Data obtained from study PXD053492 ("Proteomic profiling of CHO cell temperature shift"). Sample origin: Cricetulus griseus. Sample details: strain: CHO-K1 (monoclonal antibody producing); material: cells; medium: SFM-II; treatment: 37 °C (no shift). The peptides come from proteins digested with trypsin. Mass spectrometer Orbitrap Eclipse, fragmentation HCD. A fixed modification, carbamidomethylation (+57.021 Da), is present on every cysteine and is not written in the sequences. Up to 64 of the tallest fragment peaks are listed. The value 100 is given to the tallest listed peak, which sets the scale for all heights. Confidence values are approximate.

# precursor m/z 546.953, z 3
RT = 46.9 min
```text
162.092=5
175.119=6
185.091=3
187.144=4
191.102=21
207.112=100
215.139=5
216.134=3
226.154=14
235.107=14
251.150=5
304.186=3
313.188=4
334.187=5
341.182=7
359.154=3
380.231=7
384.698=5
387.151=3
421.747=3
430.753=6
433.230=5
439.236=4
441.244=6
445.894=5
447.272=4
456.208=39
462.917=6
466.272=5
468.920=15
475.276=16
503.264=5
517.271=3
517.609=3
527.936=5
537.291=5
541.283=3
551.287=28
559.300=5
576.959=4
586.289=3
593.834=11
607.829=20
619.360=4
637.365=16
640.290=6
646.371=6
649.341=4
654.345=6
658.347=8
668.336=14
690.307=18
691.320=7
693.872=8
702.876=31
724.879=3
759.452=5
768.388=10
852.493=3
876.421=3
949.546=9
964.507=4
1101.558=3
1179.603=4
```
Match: SFPKDDPSKPVHLTA, confident, 99%
PTMs: none
Molecular formula: C74H115N19O23
Theoretical neutral mass: 1637.8413 Da
Explained intensity: 67%
Backbone bonds with an ion: 9 of 14
Source protein: Large ribosomal subunit protein uL3 (Rpl3, A0A8C2MUL9)
Location: 32-46
Peptide ends: one end was not made by the enzyme
Fragment annotation: y2 = 191.102 | y3 = 304.186 | y4 = 441.244 | y6 = 637.365 | y8 = 852.493 | y9 = 949.546 | y9²⁺ = 475.276 | y11 = 1179.603 | y12²⁺ = 654.345 | y13²⁺ = 702.876 | y13³⁺ = 468.920 | b2 = 235.107 | b6 = 690.307 | b12²⁺ = 668.336 | b13²⁺ = 724.879 | y6-H2O = 619.360 | y9-H2O²⁺ = 466.272 | y13-H2O²⁺ = 693.872 | a2 = 207.112 | prec-NH3³⁺ = 541.283 | internal PS = 185.091 | internal LT-CO = 187.144 | internal LT = 215.139 | internal SK = 216.134 | internal PK = 226.154 | internal HL = 251.150 | internal PSK = 313.188 | internal PVH = 334.187 | internal PKD = 341.182 | internal KDD = 359.154 | internal PVHL = 447.272 | internal PKDD = 456.208 | internal PKDDPS = 640.290